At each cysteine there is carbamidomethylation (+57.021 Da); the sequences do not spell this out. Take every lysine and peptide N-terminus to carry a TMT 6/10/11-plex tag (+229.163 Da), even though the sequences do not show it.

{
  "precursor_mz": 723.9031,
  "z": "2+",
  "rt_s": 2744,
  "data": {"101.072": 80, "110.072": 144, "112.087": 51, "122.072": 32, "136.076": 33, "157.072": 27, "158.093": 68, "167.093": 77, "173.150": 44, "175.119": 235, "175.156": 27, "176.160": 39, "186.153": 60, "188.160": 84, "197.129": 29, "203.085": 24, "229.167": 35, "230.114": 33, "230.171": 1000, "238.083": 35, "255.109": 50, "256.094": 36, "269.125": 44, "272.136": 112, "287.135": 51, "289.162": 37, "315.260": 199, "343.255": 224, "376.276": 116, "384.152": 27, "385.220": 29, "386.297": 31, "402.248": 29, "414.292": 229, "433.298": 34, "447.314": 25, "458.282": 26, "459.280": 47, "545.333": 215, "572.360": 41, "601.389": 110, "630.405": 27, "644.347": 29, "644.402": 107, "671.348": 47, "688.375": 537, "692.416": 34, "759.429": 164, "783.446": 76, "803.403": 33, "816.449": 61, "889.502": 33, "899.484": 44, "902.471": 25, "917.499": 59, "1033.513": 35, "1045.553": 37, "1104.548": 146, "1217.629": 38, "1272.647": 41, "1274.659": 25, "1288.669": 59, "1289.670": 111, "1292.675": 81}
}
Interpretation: IAMVDGTQINR, 0.99
Monoisotopic mass: 1445.7863 Da; Error: +3.7 ppm; Explained intensity: 70%; Cleavages seen: 10 of 10; Protein match: Voltage-dependent L-type calcium channel subunit alpha-1S (Cacna1s, Q02789); Precursor neutral mass: 1445.792 Da; Order taken from the database: none
Ions assigned: 230.171: cleaved tag, 688.375: y6, 175.119: y1, 414.292: b2, 343.255: b1, 545.333: b3, 315.260: a1, 759.429: b5, 1104.548: y10, 272.136: y2-NH3, 644.402: b4, 101.072: immonium Q, 158.093: y1-NH3, 816.449: b6, 917.499: b7, 287.135: internal GTQ, 112.087: immonium R-NH3, 671.348: y6-NH3, 899.484: b7-H2O, 269.125: internal GTQ-H2O, 289.162: y2, 1045.553: b8, 1033.513: y9, 889.502: a7, 230.114: internal TQ, 803.403: y7, 386.297: a2, 385.220: y3-NH3, 402.248: y3, 902.471: y8, 203.085: internal AM

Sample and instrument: This sample is of Mus musculus origin. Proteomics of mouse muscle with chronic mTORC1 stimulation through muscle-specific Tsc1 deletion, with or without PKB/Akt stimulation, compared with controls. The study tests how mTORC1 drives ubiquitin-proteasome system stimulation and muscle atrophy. The sample: material: skeletal muscle. The sample was digested using trypsin. Tandem mass spectra were obtained on Q Exactive HF.